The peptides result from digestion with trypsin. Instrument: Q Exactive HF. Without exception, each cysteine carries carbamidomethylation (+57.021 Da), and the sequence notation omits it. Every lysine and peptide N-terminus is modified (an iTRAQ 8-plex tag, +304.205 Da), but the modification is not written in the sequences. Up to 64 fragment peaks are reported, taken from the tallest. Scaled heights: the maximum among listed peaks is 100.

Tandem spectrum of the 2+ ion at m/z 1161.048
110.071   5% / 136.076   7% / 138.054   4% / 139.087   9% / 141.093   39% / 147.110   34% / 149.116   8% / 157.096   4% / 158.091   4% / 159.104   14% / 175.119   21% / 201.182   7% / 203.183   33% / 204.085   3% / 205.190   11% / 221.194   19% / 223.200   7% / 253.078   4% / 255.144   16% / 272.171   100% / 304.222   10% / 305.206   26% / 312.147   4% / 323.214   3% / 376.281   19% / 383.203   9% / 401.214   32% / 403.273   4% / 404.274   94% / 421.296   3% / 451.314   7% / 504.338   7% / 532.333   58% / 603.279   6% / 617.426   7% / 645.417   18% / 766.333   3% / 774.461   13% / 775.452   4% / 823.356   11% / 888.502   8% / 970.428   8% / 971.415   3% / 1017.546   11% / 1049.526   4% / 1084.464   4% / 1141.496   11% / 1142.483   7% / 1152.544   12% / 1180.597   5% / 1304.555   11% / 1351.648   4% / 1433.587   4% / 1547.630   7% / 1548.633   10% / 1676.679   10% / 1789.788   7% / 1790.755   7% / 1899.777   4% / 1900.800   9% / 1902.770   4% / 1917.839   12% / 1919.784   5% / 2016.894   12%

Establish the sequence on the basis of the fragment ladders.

The precursor at m/z 1161.048, charge 2+, has a neutral mass of 2320.081 Da.

Start at 19.018 (water plus a proton) and follow the y series from the C-terminus:
y1 175.119: +156.101 = R
y2 272.171: +97.052 = P
y3 401.214: +129.043 = E
y5 603.279: +202.065 = a mass that would fit A + M, or D + S
y6 766.333: +163.054 = Y
y7 823.356: +57.023 = G
y8 970.428: +147.072 = F
y9 1084.464: +114.036 = N
y10 1141.496: +57.032 = G
y11 1304.555: +163.059 = Y
y12 1433.587: +129.032 = E
y13 1547.630: +114.043 = N
y14 1676.679: +129.049 = E
y16 1917.839: +241.160 = a mass that would fit L/I + Q
The whole peptide (MH+) lies 403.25 above the last y ion, matching V with the terminal +304.21

b ladder from the N-terminus, baseline proton = 1.007:
b1 404.274: +403.267 = V with the terminal +304.21
b2 532.333: +128.059 = Q
b3 645.417: +113.084 = L/I
b4 774.461: +129.044 = E
b5 888.502: +114.041 = N
b6 1017.546: +129.044 = E
b7 1180.597: +163.051 = Y

These singly charged ions give only part of the sequence: VQLENEYGNFGY<gap 202.065>EPR. L = Leu or Ile.

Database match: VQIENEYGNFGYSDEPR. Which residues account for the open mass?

SD accounts for the 202.065 gap (calc. 202.059).
Whole peptide: calculated 2320.091 Da, measured 2320.081.

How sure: almost certain
Annotated peaks: imm. Y 136.08; y1-NH3+ 158.09; y1+ 175.12; y2-NH3+ 255.14; y2+ 272.17; a1+ 376.28; y3-H2O+ 383.20; y3+ 401.21; b1+ 404.27; a2+ 504.34; b2+ 532.33; y5+ 603.28; a3+ 617.43; b3+ 645.42; y6+ 766.33; b4+ 774.46; y7+ 823.36; b5+ 888.50; y8+ 970.43; b6+ 1017.55; y9+ 1084.46; y10+ 1141.50; parent-NH3++ 1152.54; b7+ 1180.60; y11+ 1304.56; y12+ 1433.59; y13+ 1547.63; y13+ M+1 1548.63; y14+ 1676.68; y15+ 1789.79; y16-H2O+ 1899.78; y16-NH3+ 1900.80; y16+ 1917.84